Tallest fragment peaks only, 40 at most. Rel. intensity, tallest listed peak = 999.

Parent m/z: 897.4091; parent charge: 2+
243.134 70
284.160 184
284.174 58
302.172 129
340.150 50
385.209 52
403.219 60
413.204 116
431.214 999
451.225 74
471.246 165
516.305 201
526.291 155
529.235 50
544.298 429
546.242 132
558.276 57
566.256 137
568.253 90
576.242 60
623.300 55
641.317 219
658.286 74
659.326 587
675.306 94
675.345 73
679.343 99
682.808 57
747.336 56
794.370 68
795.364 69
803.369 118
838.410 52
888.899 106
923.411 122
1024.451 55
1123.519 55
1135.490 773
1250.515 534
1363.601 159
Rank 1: TSLEIDPDEDLDFER, almost certain, 99%
Mass error: +1.9 ppm
Share of listed intensity explained: 84%
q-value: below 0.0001
Order not fixed by the main ion series: T1-S2, P7-D8, F13-R15
Peak assignments: 451.225 (y3 +FER); 566.256 (y4 +D); 679.343 (y5 +L); 794.370 (y6 +D); 923.411 (y7 +E); 1135.490 (y9 +PD); 568.253 (y9^2+); 1250.515 (y10 +D); 1363.601 (y11 +I); 803.369 (y13^2+ +LE); 302.172 (b3 +TSL); 431.214 (b4 +E); 544.298 (b5 +I); 659.326 (b6 +D); 284.160 (b3-H2O); 413.204 (b4-H2O); 526.291 (b5-H2O); 641.317 (b6-H2O); 403.219 (a4); 516.305 (a5); 888.899 (parent-NH3^2+); 243.134 (int(LE)); 471.246 (int(LEID))

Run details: The specimen is from Adineta vaga. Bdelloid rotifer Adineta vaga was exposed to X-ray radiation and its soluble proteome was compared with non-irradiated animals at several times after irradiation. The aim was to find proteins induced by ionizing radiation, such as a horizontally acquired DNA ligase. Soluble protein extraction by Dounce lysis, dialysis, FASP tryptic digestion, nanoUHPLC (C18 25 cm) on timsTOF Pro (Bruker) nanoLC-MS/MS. Conditions of this sample: material: whole animal soluble protein extract. The sample was digested using trypsin. MS instrument: timsTOF Pro.